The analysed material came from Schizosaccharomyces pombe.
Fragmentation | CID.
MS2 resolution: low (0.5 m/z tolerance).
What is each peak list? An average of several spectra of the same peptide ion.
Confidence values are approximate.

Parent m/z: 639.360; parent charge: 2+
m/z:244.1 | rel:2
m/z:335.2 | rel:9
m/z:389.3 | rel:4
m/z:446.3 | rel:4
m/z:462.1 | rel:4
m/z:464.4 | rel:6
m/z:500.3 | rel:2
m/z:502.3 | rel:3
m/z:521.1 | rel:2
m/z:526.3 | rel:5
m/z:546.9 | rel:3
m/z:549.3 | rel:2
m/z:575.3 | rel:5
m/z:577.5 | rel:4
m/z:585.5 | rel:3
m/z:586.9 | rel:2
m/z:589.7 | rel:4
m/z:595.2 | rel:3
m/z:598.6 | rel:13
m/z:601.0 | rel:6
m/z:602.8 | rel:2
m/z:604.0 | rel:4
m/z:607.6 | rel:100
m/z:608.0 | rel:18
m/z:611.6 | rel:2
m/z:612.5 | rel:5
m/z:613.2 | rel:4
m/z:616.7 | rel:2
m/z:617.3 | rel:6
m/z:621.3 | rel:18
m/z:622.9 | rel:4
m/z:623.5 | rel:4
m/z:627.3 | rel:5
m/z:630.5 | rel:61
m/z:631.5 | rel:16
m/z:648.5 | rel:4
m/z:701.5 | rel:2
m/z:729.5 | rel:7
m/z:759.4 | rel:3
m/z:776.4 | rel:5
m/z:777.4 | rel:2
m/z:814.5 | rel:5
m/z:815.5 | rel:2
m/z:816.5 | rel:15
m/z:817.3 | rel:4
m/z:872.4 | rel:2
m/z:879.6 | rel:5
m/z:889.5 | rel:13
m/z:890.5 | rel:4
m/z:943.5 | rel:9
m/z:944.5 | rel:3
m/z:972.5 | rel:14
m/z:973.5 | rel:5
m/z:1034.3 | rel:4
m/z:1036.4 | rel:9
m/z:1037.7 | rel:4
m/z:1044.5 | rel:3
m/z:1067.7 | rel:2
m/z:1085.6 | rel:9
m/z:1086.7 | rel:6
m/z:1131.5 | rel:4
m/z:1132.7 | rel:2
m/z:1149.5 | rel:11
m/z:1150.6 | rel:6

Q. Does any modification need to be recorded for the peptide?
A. Yes, this peptide carries oxidation on M3.

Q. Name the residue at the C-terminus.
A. Lysine, K.

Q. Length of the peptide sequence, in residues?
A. It contains 11 residues.

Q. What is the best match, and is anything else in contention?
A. KLM(ox)LQALETSK
Confidence: 0.99
Also possible: n/a

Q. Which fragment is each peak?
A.
y3 335.2
b3 389.3
y4-H2O 446.3
b4 502.3
y10++ 575.3
precursor-H2O++ 630.5
y6 648.5
b6 701.5
y7-NH3 759.4
y7 776.4
y7 isotope 777.4
b7 814.5
b7 isotope 815.5
y8 889.5
y8 isotope 890.5
b8 943.5
b8 isotope 944.5
y9 1036.4
b9 1044.5
y10 1149.5
y10 isotope 1150.6

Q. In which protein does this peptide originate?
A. UPF0039 protein C11D3.02c (SPAC11D3.02c, Q10081), residues 93 to 103.